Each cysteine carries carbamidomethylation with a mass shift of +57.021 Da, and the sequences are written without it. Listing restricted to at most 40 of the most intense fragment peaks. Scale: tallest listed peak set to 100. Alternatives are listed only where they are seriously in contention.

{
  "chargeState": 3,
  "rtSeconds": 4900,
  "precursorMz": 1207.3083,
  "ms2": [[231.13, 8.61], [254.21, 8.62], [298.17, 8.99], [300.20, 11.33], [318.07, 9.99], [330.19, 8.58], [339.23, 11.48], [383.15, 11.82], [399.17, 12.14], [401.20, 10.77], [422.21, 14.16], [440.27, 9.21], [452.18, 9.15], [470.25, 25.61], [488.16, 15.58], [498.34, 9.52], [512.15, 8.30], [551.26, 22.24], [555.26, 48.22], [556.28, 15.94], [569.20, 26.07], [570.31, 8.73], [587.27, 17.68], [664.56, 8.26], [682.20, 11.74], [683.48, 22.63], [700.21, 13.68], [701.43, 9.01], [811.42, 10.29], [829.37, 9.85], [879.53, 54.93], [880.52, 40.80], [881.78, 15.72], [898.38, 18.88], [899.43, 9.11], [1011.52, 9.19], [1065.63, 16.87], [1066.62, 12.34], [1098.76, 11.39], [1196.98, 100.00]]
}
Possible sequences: {"AVTESVLESIISPVTMSEFLEEYWPVKPLVAR": "90%"}
Mods: none; Formula: C167H263N37O50S; Calculated mass: 3618.8895 Da; Error: +3.7 ppm; Cleavages seen: 10 of 31; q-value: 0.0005; Observed mass: 3618.903 Da; Peptide ends: one end was not made by the enzyme; Residues whose order the peaks leave open: A1-E4, S9-E22, P25-V26, P28-R32
Assignments: y5 555.26; y6 683.48; y8 879.53; y9 1065.63; b4 401.20; b5 488.16; b6 587.27; b7 700.21; b8 829.37; b22++ 1196.98; b3-H2O 254.21; b4-H2O 383.15; b5-H2O 470.25; b6-H2O 569.20; b8-H2O 811.42; b9-H2O 898.38; y4-H2O or y8++ 440.27; y5 13C 556.28; b6-H2O 13C 570.31; b9-H2O 13C 899.43; y9 13C 1066.62

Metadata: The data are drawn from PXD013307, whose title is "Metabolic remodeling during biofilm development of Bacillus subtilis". Source organism: Bacillus subtilis subsp. subtilis NCIB 3610 = ATCC 6051 = DSM 10. The sample: strain: NCIB 3610; material: pellicle biofilm cells; time: 32 h. The digesting enzyme was trypsin. For these spectra the fragmentation method was HCD. Fragment tolerance: 0.5 m/z.